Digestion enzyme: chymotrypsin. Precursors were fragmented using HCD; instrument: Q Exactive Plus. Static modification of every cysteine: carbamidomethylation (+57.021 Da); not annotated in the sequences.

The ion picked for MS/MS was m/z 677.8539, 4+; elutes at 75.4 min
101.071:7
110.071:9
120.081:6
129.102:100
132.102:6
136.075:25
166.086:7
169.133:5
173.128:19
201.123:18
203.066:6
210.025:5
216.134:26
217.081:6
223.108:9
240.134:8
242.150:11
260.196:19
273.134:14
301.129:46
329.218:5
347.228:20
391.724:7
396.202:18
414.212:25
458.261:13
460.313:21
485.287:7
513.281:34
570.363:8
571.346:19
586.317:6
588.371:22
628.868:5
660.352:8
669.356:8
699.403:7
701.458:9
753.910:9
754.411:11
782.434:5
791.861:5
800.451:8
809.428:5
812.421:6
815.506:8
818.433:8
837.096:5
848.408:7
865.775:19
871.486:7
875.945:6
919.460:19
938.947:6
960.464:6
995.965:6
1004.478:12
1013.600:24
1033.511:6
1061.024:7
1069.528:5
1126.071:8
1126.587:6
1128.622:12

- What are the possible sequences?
  - ISEKLQTASDESYKDPTNIQLSKL: 0.99

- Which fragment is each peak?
    101.07 immonium Q
  132.10 y(1)
  136.08 immonium Y
  173.13 a(2)
  201.12 b(2)
  203.07 int. SD
  216.13 int. SK
  217.08 int. SE
  242.15 int. LQ
  260.20 y(2)
  329.22 y(3)-H2O
  347.23 y(3)
  391.72 b(7)-H2O++
  458.26 b(4)
  460.31 y(4)
  570.36 y(5)-H2O
  571.35 b(5)
  588.37 y(5)
  628.87 y(11)++
  699.40 b(6)
  701.46 y(6)
  753.91 y(13)++
  754.41 y(13)++ M+1
  782.43 b(7)-H2O
  800.45 b(7)
  809.43 y(14)-H2O++
  815.51 y(7)
  818.43 y(14)++
  848.41 b(15)++
  865.78 y(23)+++
  871.49 b(8)
  875.95 y(15)++
  919.46 y(16)++
  938.95 b(17)-NH3++
  995.97 b(18)-NH3++
  1004.48 b(18)++
  1013.60 y(9)
  1061.02 b(19)++
  1069.53 y(19)++
  1126.07 y(20)++
  1128.62 y(10)

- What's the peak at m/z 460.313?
  mz=460.313; ion=y(4); description=the last 4 residues (LSKL), charge 1+